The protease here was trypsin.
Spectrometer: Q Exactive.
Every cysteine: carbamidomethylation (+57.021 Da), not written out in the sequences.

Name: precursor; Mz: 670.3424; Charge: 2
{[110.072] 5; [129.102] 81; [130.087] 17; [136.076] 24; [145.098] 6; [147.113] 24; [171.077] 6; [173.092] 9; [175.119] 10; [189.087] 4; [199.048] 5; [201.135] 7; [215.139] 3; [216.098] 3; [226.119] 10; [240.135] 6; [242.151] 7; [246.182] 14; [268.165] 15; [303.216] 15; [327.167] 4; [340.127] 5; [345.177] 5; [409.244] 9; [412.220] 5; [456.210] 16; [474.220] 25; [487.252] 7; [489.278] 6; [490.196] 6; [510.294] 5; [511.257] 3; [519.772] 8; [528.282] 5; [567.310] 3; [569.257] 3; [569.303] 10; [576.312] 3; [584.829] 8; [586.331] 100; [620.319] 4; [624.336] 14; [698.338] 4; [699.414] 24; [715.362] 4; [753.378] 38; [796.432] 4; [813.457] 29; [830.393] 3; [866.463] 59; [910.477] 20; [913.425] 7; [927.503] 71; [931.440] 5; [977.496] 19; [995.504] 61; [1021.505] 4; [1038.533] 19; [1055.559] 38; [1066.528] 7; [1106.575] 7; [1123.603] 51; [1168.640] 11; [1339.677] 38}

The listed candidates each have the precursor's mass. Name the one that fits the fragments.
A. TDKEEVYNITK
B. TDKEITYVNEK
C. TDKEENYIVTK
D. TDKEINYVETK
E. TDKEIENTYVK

The answer is E. The b and y ion matches total 6 for A, 7 for B, 6 for C, 7 for D and 13 for E.

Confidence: firm, 99%
Explained peaks: y1-H2O 129.102, y1-NH3 130.087, Imm-Y 136.076, y1 147.113, a2 189.087, int NT 216.098, y2 246.182, b3-H2O 327.167, b3 345.177, y3 409.244, b4-H2O 456.210, b4 474.220, y4 510.294, y5 624.336, b6-H2O 698.338, y6 753.378, b7 830.393, y7 866.463, b8-H2O 913.425, b8 931.440, y8-H2O 977.496, y8 995.504, y9-NH3 1106.575, y9 1123.603, precursor 1339.677
Another precursor seems to contribute: ATLQNNLPGEKR, charge 2, m/z 670.87; its peaks: b2 173.092, y1 175.119, y2 303.216, y4 489.278, b5 528.282, y5 586.331, y6 699.414, y7 813.457, y8 927.503, y9 1055.559, y10 1168.640